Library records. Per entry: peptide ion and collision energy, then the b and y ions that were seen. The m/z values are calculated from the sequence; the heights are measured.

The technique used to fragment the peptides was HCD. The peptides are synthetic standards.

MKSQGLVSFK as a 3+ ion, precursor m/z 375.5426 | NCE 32
147.11	897	y1
240.64	37	y4^2
260.14	88	b2
294.18	587	y2
323.17	14	b6^2
347.17	16	b3
381.21	999	y3
480.28	693	y4
497.29	90	y9^2
532.25	92	b5
593.37	42	y5
645.34	38	b6
778.45	19	y7
865.48	75	y8

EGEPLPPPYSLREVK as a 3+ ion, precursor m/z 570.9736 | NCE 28
147.11	7	y1
187.07	35	b2
246.18	15	y2
316.11	40	b3
413.17	2	b4
496.28	48	y8^2
526.25	12	b5
531.32	1	y4
544.81	159	y9^2
593.33	999	y10^2
623.30	2	b6
649.88	30	y11^2
698.40	105	y12^2
731.44	6	y6
762.92	2	y13^2
791.44	5	y14^2
894.50	4	y7
980.47	1	b9
991.56	35	y8
1088.61	29	y9
1185.66	18	y10

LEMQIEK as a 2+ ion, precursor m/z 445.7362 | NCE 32
147.11	243	y1
243.13	525	b2
276.16	280	y2
324.67	18	y5^2
389.24	423	y3
502.23	150	b4
517.30	157	y4
615.32	8	b5
648.34	999	y5
777.38	622	y6

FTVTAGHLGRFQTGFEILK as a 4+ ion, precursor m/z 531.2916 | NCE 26
147.11	104	y1
249.12	207	b2
260.20	17	y2
515.96	42	y13^3
520.28	22	b5
534.96	52	y14^3
558.64	122	y15^3
592.32	467	y16^3
625.35	999	y17^3
648.36	125	y11^2
659.03	583	y18^3
659.35	678	b18^3
704.90	109	y12^2
708.87	20	b13^2
773.43	53	y13^2
801.94	98	y14^2
837.46	119	y15^2
875.44	39	b16^2
887.98	207	y16^2

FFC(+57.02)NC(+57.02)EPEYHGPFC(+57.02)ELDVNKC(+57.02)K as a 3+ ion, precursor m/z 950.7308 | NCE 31
147.11	150	y1
295.14	297	b2
307.14	306	y2
455.17	186	b3
549.28	224	y4
648.35	236	y5
705.33	105	y11^2
733.84	195	y12^2
763.38	180	y6
802.37	167	y13^2
876.46	95	y7
883.90	150	y14^2
996.95	999	y16^2
1061.47	255	y17^2
1141.49	291	y18^2
1198.51	407	y19^2
1278.52	579	y20^2
1409.66	173	y11
1466.68	247	y12
1603.74	113	y13

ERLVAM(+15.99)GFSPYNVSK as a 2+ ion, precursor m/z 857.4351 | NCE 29
147.11	260	y1
234.14	999	y2
286.15	87	b2
333.21	358	y3
399.24	51	b3
447.26	305	y4
460.74	16	b8^2
498.30	210	b4
504.25	82	b9^2
552.78	96	b10^2
569.34	169	b5
610.32	59	y5
634.31	75	b11^2
691.33	246	b12^2
707.37	410	y6
716.38	157	b6
740.87	343	b13^2
773.40	62	b7
784.38	51	b14^2
792.91	162	y14^2
794.40	183	y7
920.47	327	b8
941.47	26	y8
998.49	111	y9
1007.50	952	b9
1104.55	17	b10
1145.53	41	y10
1216.57	67	y11
1267.61	290	b11
1315.64	37	y12
1381.66	365	b12
1428.72	29	y13
1480.73	326	b13
1567.76	88	b14

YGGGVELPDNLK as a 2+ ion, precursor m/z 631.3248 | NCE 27
147.11	51	y1
221.09	204	b2
260.20	24	y2
278.11	110	b3
335.14	218	b4
374.24	67	y3
434.20	200	b5
464.26	11	y8^2
489.27	31	y4
521.28	17	y10^2
549.79	23	y11^2
563.25	102	b6
586.32	999	y5
676.33	113	b7
699.40	425	y6
773.38	4	b8
828.45	992	y7
888.41	5	b9
927.51	161	y8
984.54	146	y9
1002.45	16	b10
1041.56	287	y10
1098.58	365	y11
1115.54	22	b11

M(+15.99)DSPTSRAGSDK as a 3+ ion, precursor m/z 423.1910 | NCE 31
147.11	338	y1
263.07	222	b2
360.69	245	y7^2
411.21	125	y8^2
459.74	999	y9^2
503.25	348	y10^2
560.77	109	y11^2
821.41	124	y8

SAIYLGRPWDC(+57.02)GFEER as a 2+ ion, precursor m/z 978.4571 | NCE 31
159.08	70	b2
175.12	415	y1
272.16	408	b3
304.16	487	y2
433.20	33	y3
435.22	201	b4
548.31	29	b5
580.27	20	y4
598.25	23	y9^2
637.29	55	y5
704.81	50	y11^2
761.43	277	b7
797.32	999	y6
842.88	32	y13^2
891.40	18	b15^2
912.35	69	y7
1044.56	41	b9
1098.43	20	y8
1159.59	811	b10
1195.48	522	y9
1319.62	34	b11
1376.64	35	b12
1523.71	35	b13
1652.75	158	b14
1781.80	111	b15

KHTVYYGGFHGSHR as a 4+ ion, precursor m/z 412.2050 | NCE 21
175.12	60	y1
184.11	6	b3^2
228.62	7	y4^2
233.64	58	b4^2
266.16	34	b2
285.47	51	y8^3
297.15	68	y5^2
312.18	6	y2
315.17	112	b5^2
339.83	128	y9^3
367.21	65	b3
370.68	24	y6^2
394.18	143	y10^3
396.71	80	b6^2
397.53	46	b10^3
399.19	106	y7^2
427.70	999	y8^2
456.23	112	y4
466.28	84	b4
491.23	9	b13^3
506.57	24	y13^3
509.24	962	y9^2
590.77	492	y10^2
593.29	39	y5
629.34	84	b5
640.30	17	y11^2
854.40	27	y8

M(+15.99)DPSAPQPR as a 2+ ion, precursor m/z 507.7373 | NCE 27
175.12	4	y1
249.15	7	y4^2
263.07	494	b2
272.17	59	y2
284.66	2	y5^2
360.12	38	b3
376.71	699	y7^2
400.23	10	y3
434.22	12	y8^2
447.15	21	b4
497.28	381	y4
518.19	61	b5
568.32	96	y5
615.24	2	b6
655.35	123	y6
743.30	16	b7
752.40	999	y7
867.43	60	y8